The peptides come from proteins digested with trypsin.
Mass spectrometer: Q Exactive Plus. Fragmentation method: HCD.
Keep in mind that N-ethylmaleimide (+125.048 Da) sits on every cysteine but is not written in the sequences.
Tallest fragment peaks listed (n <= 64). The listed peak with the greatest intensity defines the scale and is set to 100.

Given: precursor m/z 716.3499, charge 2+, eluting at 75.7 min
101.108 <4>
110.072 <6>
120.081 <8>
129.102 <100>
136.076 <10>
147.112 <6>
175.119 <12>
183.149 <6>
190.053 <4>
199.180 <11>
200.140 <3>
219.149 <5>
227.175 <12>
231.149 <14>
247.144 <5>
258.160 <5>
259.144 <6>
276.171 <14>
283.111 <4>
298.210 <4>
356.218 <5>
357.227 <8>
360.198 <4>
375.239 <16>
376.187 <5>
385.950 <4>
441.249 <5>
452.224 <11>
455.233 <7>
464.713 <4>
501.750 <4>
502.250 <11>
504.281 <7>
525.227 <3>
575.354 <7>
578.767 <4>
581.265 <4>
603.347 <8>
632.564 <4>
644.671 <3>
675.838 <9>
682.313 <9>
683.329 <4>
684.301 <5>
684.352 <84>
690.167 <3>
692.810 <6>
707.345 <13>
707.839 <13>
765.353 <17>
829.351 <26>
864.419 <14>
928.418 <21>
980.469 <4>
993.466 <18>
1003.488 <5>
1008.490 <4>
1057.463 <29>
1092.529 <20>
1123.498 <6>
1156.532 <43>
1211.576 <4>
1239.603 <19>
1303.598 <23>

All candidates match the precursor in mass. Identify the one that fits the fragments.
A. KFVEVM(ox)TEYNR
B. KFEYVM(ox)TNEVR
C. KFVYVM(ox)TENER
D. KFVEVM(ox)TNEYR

A. Counting the matched b and y ions gives 16 for A, 7 for B, 7 for C and 14 for D.

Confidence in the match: 99%
Explained peaks:
ion	m/z
a1	101.108
immonium F	120.081
immonium Y	136.076
y1	175.119
b2-18	258.160
b2-17	259.144
b2	276.171
b3-18	357.227
b3	375.239
internal-FVE	376.187
y3	452.224
y7^2	464.713
b4	504.281
a5	575.354
y9^2	578.767
y4	581.265
b5	603.347
y5	682.313
precursor-64^2	684.352
precursor-18^2	707.345
precursor-17^2	707.839
y6-64	765.353
y6	829.351
y7-64	864.419
y7	928.418
b8	980.469
y8-64	993.466
y8	1057.463
y9-64	1092.529
y9	1156.532
y10-64	1239.603
y10	1303.598